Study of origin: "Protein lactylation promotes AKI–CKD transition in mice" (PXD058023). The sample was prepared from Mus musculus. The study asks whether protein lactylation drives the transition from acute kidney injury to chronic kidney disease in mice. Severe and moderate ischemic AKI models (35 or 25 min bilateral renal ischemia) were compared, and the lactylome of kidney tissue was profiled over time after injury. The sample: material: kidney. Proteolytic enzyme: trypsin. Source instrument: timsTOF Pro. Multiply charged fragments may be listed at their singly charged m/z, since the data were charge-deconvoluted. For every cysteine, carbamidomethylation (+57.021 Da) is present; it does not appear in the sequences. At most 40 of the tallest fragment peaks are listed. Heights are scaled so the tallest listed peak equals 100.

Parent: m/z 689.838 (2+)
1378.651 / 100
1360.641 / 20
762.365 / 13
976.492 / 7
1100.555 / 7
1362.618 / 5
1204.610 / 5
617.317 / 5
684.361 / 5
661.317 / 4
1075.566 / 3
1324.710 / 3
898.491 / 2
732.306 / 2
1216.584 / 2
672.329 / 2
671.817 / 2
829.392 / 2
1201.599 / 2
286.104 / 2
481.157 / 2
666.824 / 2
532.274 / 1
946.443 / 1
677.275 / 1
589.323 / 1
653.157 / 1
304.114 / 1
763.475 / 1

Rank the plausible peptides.
SSEVK[hydroxyisobutyryl]TEDELR [90%]

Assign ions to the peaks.
b3-H2O+ at 286.104; b3+ at 304.114; y4+ at 532.274; a5+ at 589.323; b5+ at 617.317; y5+ at 661.317; y6+ at 762.365; b7-H2O+ at 829.392; y7+ at 976.492; y8+ at 1075.566; y9+ at 1204.610